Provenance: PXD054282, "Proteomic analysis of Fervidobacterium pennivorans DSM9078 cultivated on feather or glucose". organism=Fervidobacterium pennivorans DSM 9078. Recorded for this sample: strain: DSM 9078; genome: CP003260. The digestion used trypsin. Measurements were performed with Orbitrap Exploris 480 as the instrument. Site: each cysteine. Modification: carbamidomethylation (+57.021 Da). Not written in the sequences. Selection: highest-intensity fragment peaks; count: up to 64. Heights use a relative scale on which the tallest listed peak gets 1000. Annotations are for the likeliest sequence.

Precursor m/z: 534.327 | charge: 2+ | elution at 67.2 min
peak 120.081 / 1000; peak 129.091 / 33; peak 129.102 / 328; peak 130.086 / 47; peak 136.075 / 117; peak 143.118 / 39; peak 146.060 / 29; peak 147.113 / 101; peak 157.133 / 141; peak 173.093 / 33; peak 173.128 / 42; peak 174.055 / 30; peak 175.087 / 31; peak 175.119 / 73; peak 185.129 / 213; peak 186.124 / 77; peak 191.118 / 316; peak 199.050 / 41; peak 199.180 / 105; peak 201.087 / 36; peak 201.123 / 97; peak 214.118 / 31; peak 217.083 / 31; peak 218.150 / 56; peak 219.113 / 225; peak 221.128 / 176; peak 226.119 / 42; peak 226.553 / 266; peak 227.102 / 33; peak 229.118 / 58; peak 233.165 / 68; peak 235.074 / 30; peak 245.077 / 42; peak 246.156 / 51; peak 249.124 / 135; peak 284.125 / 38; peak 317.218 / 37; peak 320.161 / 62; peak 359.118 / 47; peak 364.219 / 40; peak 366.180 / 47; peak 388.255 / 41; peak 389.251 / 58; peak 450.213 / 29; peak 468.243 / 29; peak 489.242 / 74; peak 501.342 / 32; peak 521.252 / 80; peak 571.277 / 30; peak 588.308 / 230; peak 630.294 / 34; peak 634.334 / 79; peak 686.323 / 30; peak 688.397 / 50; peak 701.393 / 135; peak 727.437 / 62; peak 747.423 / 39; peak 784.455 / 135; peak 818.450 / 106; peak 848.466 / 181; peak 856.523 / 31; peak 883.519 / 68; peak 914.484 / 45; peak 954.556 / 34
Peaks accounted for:
  317.218 y3
  388.255 y4
  501.342 y5
  727.437 y7
  364.219 y7++
  784.455 y8
  883.519 y9
  954.556 y10
  185.129 b2
  157.133 a2
Matches:
- LAVGPELAGKL [90%]
Monoisotopic mass: 1066.6386 Da
Matched intensity: 13%
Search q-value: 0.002
Protein match: Fructose-1,6-bisphosphatase (Ferpe_1596, H9UDR2)
Species: Fervidobacterium pennivorans
Termini: one end was not made by the enzyme
Order not shown by the fragments: P5-E6, G9-L11